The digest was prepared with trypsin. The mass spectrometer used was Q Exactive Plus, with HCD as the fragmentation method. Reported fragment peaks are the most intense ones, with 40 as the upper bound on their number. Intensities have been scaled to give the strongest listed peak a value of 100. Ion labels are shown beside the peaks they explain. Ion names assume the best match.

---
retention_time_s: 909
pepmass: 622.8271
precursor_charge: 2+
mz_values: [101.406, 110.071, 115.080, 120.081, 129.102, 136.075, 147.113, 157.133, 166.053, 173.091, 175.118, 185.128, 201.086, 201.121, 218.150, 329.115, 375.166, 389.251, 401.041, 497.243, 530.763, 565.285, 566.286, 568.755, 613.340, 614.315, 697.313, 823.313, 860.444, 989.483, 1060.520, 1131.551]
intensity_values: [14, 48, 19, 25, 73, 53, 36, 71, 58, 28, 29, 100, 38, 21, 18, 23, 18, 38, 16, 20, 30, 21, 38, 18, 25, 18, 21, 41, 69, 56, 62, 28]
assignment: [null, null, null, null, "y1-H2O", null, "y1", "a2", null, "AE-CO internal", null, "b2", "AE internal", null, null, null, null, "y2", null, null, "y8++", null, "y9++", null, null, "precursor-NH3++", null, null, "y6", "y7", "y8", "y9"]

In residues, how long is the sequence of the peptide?
The peptide has 10 residues.

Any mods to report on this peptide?
Yes. To be listed: a diglycine remnant of ubiquitin on K9.

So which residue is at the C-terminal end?
Residue: lysine (K).

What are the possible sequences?
LAAEDENIK[GG]K, very strong

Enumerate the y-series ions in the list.
y1, y2, y6, y7, y8 and y9.